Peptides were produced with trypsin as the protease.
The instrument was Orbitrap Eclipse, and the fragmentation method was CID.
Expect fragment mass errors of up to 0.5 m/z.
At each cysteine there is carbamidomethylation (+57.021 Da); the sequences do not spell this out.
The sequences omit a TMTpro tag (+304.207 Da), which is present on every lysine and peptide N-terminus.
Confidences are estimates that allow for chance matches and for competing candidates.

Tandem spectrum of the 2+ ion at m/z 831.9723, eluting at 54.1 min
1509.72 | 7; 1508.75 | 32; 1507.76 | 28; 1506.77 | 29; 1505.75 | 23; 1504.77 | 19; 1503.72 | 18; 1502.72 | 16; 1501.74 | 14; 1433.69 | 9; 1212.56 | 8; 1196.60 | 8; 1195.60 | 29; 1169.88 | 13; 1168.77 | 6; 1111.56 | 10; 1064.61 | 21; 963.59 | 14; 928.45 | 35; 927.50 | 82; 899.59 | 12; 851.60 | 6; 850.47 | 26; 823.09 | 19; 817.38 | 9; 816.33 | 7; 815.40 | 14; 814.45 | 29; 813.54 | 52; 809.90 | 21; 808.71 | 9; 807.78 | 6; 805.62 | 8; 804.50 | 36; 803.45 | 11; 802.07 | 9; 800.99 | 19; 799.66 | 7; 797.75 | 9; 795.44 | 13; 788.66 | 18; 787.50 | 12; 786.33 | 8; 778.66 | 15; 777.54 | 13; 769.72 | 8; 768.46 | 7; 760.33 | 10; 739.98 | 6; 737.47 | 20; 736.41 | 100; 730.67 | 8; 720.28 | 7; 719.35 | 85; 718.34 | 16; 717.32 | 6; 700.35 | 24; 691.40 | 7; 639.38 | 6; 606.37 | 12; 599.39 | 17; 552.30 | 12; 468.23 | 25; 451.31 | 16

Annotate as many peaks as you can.
736.41 -> y4; 927.50 -> b5; 813.54 -> b4; 928.45 -> b5 M+1; 814.45 -> b4 M+1; 1195.60 -> y8 or b8-NH3; 850.47 -> y5; 468.23 -> b1; 700.35 -> b3; 1064.61 -> y7; 737.47 -> y4 M+1; 823.09 -> precursor-H2O++; 599.39 -> b2; 451.31 -> y1; 963.59 -> y6; 795.44 -> b4-H2O; 552.30 -> y2; 1111.56 -> b7; 1212.56 -> b8; 639.38 -> y3; 851.60 -> y5 M+1

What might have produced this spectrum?
1. YMTLNPSTK | high, 99%

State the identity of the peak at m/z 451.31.
Ion: y1. m/z: 451.31. Corresponds to the last residue (K), charge 1+.